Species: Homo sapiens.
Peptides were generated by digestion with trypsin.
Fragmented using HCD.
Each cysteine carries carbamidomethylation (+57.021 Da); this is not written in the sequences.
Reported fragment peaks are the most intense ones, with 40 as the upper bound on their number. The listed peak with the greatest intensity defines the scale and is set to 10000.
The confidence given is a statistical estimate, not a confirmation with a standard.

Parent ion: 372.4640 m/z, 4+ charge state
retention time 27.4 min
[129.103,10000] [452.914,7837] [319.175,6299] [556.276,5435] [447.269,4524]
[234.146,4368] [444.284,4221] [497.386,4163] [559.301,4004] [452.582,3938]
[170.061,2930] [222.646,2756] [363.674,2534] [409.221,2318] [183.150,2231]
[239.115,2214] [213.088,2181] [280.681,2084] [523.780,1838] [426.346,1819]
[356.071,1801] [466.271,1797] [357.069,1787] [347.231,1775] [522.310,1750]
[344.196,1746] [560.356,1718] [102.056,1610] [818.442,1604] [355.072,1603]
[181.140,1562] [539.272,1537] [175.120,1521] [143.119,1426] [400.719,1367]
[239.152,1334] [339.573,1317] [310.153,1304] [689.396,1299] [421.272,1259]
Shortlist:
* LQKADIEEIKSGR - near certain, 99%
Precursor mass error: +7.9 ppm
Matched intensity: 27%
Bond coverage: 9 of 12
Protein: Nucleobindin-2 (NUCB2, P80303)
Protein's organism: Homo sapiens
Peak annotations:
[129.103,10000][n/a] [452.914,7837][n/a] [319.175,6299][y_3] [556.276,5435][n/a] [447.269,4524][y_4]
[234.146,4368][n/a] [444.284,4221][n/a] [497.386,4163][n/a] [559.301,4004][y_10++] [452.582,3938][n/a]
[170.061,2930][n/a] [222.646,2756][n/a] [363.674,2534][n/a] [409.221,2318][n/a] [183.150,2231][n/a]
[239.115,2214][n/a] [213.088,2181][n/a] [280.681,2084][y_5++] [523.780,1838][y_9++] [426.346,1819][n/a]
[356.071,1801][n/a] [466.271,1797][y_8++] [357.069,1787][n/a] [347.231,1775][n/a] [522.310,1750][n/a]
[344.196,1746][n/a] [560.356,1718][y_5] [102.056,1610][immonium E] [818.442,1604][y_7] [355.072,1603][n/a]
[181.140,1562][n/a] [539.272,1537][n/a] [175.120,1521][y_1] [143.119,1426][n/a] [400.719,1367][y_7-H2O++]
[239.152,1334][n/a] [339.573,1317][n/a] [310.153,1304][n/a] [689.396,1299][y_6] [421.272,1259][n/a]